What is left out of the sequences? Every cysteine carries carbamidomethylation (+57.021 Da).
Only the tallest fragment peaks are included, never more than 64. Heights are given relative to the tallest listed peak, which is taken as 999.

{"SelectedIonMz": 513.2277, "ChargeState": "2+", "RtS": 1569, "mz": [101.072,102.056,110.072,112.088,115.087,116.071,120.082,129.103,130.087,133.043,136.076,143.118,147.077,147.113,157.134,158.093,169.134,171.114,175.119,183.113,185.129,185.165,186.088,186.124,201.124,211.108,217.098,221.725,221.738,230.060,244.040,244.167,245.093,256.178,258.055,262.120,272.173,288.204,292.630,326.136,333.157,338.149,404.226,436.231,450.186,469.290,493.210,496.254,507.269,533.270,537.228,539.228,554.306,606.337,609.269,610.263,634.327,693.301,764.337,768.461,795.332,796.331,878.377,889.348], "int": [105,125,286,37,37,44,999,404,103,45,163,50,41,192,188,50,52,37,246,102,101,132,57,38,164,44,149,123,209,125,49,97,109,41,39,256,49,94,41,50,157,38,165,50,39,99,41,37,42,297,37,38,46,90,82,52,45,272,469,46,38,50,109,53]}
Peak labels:
y1	175.119
y4	404.226
y5	533.270
y6	693.301
y7	764.337
y8	878.377
b2	262.120
b3	333.157
y1-NH3	158.093
y6-H2O++	338.149
b2-NH3	245.093
internal NA	186.088
imm(E)	102.056
imm(R-NH3)	112.088
imm(F)	120.082
imm(C(cam))	133.043
Rank 1: FNACEAASR
Match probability: 0.99
Other candidates: -
Calculated mass: 1024.4396 Da
Matched intensity: 45%
Protein: Microtubule-associated protein 1S (MAP1S, Q66K74)
Measured neutral mass: 1024.441 Da
Residues the ladder does not order: A6-S8

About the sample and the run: organism=Homo sapiens. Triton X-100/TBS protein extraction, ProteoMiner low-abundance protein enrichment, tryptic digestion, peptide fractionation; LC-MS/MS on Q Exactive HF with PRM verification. MS2 fragmentation method: HCD.